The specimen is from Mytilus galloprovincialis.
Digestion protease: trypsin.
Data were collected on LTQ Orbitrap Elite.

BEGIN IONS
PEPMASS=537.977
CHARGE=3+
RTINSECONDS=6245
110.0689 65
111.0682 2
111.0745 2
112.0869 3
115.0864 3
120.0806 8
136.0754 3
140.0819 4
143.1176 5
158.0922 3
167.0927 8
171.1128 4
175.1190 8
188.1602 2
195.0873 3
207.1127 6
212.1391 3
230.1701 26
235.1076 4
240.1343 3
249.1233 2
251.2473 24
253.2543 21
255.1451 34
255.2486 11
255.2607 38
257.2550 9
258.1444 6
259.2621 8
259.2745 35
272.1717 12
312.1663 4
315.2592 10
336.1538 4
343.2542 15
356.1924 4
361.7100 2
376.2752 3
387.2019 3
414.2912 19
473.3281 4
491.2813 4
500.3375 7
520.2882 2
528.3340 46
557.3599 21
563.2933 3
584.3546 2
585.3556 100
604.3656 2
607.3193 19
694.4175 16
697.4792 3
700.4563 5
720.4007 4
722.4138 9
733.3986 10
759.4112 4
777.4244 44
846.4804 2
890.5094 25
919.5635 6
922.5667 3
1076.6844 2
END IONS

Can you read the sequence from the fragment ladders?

Taking the precursor at m/z 537.977 with its charge of 3+, we get a neutral mass of 1610.909 Da.

y ladder as read from the C-terminus, with water plus a proton (19.018) as the base:
y1 175.1190: +156.1012 = R
y2 272.1717: +97.0527 = P
y4 520.2882: +248.1165 = a gap (could be F + T, in either order)
y5 607.3193: +87.0311 = S
y6 720.4007: +113.0814 = L/I
y7 777.4244: +57.0237 = G
y8 890.5094: +113.0850 = L/I
MH+ minus the last y ion: 721.41 = a gap (residues unknown)

Beginning at a proton (1.007), read the b ions from the N-terminus:
b1 343.2542: +342.2469 = L/I with the terminal +229.16
b2 414.2912: +71.0370 = A
b3 528.3340: +114.0428 = N
b4 585.3556: +57.0216 = G
b5 722.4138: +137.0582 = H

The steps fix [TMT6plex]-LANGHLGLS<gap 248.1165>PR, where a mass stands for residues that they leave open. Any L could be I.

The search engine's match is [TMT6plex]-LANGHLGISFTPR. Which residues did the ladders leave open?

248.1165 = FT (calculated 248.116)
The peptide's calculated mass is 1610.910 Da.

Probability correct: 0.99
Marked peaks:
| m/z | ion |
|---|---|
| 175.1190 | y1 |
| 272.1717 | y2 |
| 520.2882 | y4 |
| 607.3193 | y5 |
| 720.4007 | y6 |
| 777.4244 | y7 |
| 890.5094 | y8 |
| 343.2542 | b1 |
| 414.2912 | b2 |
| 528.3340 | b3 |
| 585.3556 | b4 |
| 722.4138 | b5 |
| 361.7100 | b5++ |
| 158.0922 | y1-NH3 |
| 255.1451 | y2-NH3 |
| 356.1924 | y3-NH3 |
| 759.4112 | y7-H2O |
| 315.2592 | a1 |
| 500.3375 | a3 |
| 557.3599 | a4 |
| 694.4175 | a5 |
| 143.1176 | int(LG-CO) |
| 167.0927 | int(GH-CO) |
| 171.1128 | int(LG) |
| 195.0873 | int(GH) |
| 207.1127 | int(SF-CO) |
| 235.1076 | int(SF) |
| 240.1343 | int(GIS-H2O) |
| 249.1233 | int(FT) |
| 258.1444 | int(GIS) |
| 336.1538 | int(SFT) |
| 112.0869 | R-NH3 immonium |
| 120.0806 | F immonium |
| 230.1701 | intact tag |